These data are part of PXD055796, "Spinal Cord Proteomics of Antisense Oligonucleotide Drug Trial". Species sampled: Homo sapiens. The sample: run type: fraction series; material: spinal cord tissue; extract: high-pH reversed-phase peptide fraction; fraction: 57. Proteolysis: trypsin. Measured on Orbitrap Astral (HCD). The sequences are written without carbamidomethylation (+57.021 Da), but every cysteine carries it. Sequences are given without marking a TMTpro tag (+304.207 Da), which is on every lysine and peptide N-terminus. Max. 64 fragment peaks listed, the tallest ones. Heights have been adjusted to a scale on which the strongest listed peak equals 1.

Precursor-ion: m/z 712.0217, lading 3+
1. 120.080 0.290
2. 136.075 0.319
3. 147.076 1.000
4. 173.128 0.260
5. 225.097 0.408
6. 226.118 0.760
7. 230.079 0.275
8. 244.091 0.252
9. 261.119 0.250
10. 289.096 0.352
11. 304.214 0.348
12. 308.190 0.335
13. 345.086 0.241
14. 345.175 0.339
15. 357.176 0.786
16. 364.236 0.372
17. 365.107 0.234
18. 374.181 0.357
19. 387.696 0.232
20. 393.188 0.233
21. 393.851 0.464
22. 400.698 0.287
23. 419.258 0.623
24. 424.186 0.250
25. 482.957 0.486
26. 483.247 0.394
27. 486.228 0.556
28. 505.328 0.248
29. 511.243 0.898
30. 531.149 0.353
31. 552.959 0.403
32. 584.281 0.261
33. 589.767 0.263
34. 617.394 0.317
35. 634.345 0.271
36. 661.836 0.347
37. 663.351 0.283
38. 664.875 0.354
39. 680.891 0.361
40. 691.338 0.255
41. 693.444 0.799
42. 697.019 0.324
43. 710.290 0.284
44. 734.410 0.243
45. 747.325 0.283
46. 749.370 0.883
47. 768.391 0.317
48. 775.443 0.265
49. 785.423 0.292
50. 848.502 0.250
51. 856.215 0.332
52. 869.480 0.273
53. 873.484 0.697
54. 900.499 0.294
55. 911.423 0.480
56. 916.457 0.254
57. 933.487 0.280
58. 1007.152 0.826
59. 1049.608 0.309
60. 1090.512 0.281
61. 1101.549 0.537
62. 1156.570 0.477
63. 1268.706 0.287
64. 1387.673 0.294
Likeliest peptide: NTNDANSCQIIIPQNQ
Reliability: 0.75
Assigned peaks: y1 = 147.08, y2-NH3 = 244.09, y2 = 261.12, b1 = 419.26, y4 = 486.23, b3 = 634.35, b4 = 749.37